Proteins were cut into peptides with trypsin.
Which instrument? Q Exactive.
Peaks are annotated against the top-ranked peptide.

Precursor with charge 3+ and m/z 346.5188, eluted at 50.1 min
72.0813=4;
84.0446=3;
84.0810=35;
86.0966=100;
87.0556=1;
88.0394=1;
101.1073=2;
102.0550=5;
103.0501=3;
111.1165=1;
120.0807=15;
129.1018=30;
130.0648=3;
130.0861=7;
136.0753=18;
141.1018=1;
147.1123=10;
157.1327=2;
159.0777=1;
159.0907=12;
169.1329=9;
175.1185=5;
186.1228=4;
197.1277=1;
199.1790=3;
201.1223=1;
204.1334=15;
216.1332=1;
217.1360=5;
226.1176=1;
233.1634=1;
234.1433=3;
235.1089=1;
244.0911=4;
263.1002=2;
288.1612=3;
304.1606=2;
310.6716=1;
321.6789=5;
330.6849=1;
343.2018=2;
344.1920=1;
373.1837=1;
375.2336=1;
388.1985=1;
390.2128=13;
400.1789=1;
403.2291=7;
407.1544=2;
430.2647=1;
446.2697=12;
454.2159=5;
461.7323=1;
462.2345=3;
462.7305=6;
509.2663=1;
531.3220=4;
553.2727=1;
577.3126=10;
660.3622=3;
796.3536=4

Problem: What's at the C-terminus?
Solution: Lysine (K).

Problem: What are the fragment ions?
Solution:
147.1123 y1
204.1334 y2
390.2128 y3
553.2727 y4
796.3536 y6
462.7305 y7^2+
129.1018 y1-H2O
130.0861 y1-NH3
186.1228 y2-H2O
373.1837 y3-NH3
454.2159 y7-NH3^2+
244.0911 internal NE
407.1544 internal NEY
84.0446 immonium E-H2O
84.0810 immonium K-NH3
86.0966 immonium L/I
87.0556 immonium N
101.1073 immonium K
102.0550 immonium E
136.0753 immonium Y
159.0907 immonium W

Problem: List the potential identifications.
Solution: IKNEYWGK (prob. 0.99)

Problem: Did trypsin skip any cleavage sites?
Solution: The count is 1, after K2.

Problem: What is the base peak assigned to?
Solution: The peak at m/z 86.0966 comes from immonium L/I, that is, the immonium ion of leucine or isoleucine.

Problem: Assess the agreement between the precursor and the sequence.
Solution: That is an error of +0.4 ppm, since the calculated m/z is 346.5187.